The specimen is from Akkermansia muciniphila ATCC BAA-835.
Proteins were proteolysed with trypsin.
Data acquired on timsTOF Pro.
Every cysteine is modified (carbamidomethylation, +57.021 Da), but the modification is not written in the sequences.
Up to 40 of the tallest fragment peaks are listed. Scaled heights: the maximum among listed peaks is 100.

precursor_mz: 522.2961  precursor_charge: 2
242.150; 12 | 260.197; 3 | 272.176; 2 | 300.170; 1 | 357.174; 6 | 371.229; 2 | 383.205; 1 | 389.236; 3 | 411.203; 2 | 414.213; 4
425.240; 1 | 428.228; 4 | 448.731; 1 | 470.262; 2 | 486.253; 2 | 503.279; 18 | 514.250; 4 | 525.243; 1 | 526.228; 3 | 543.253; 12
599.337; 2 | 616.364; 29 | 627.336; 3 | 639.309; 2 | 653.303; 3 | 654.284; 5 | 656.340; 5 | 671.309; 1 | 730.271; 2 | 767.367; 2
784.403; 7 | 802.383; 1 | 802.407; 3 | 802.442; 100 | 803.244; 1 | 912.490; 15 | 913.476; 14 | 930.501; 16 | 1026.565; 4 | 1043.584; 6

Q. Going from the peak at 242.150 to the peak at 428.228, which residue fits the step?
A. Spacing 186.078 -> tryptophan (W), residue mass 186.079.

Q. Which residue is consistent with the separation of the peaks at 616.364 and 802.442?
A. Peak-to-peak difference 186.078; matches tryptophan (W), residue mass 186.079.

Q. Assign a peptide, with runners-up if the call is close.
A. LQWLNEIK
Match confidence: near certain

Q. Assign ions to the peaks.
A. 242.150 (b2), 260.197 (y2), 300.170 (y5-NH3++), 357.174 (int(LNE)), 371.229 (y3-H2O), 389.236 (y3), 411.203 (b3-NH3), 414.213 (int(WLN)), 428.228 (b3), 470.262 (int(LNEI)), 486.253 (y4-NH3), 503.279 (y4), 543.253 (int(WLNE)), 599.337 (y5-NH3), 616.364 (y5), 767.367 (b6-NH3), 784.403 (b6), 802.442 (y6), 912.490 (y7-H2O), 913.476 (y7-NH3), 930.501 (y7), 1043.584 (parent)

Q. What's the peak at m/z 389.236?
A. At m/z 389.236: y3, corresponding to the last 3 residues (EIK), charge 1+.

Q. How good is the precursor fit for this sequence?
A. m/z (calc) = 522.2978; error = -3.3 ppm.

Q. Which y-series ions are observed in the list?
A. y2, y3, y4, y5, y6 and y7.

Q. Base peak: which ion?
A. m/z 802.442 is labelled y6, which refers to the last 6 residues (WLNEIK), charge 1+.